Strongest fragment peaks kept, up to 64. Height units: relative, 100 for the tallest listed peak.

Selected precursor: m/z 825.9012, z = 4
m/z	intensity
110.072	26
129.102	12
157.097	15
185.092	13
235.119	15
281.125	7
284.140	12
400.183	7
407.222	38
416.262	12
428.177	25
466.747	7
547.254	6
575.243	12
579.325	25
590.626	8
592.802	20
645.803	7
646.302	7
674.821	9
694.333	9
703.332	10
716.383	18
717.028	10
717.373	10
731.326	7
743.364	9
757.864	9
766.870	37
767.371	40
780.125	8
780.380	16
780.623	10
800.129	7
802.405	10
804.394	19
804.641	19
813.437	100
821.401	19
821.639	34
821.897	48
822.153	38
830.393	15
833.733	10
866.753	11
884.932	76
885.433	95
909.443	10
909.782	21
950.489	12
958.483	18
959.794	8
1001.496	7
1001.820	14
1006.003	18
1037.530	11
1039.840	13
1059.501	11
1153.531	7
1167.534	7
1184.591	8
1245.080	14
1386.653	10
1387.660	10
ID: SPNEFKVYMGHGGKPWVSDFSHPHYLAGR
Confidence: 99%
PTMs: none
Calculated monoisotopic mass: 3299.5723 Da
Error: +1.0 ppm
Explained intensity: 81%
Neutral mass: 3299.576 Da
Order not fixed by the main ion series: S1-P2, N3-E4, Y8-G10, G12-K14, P15-W16, L26-R29
Peak annotations:
- 416.262: y4
- 579.325: y5
- 716.383: y6
- 813.437: y7
- 407.222: y7++
- 950.489: y8
- 1037.530: y9
- 1184.591: y10
- 592.802: y10++
- 1386.653: y12
- 743.364: y13++
- 884.932: y15++
- 1006.003: y18++
- 833.733: y22+++
- 866.753: y23+++
- 909.443: y24+++
- 958.483: y25+++
- 185.092: b2
- 428.177: b4
- 575.243: b5
- 703.332: b6
- 802.405: b7
- 1153.531: b10
- 645.803: b11++
- 766.870: b14++
- 1001.496: b18++
- 281.125: b3-H2O
- 757.864: b14-H2O++
- 1167.534: b21-NH3++
- 157.097: a2
- 400.183: a4
- 547.254: a5
- 821.401: prec-H2O++++
- 821.639: prec-NH3++++
- 235.119: internal HP
- 284.140: internal PW
- 110.072: H immonium
- 646.302: b11++ M+1
- 767.371: b14++ M+1
- 821.897: prec-NH3++++ M+1
- 822.153: prec-NH3++++ M+2
- 885.433: y15++ M+1
- 909.782: y24+++ M+1
- 1387.660: y12 M+1

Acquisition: Organism of origin: Homo sapiens. The protein sample was treated with trypsin for digestion. Fragmentation mode: HCD.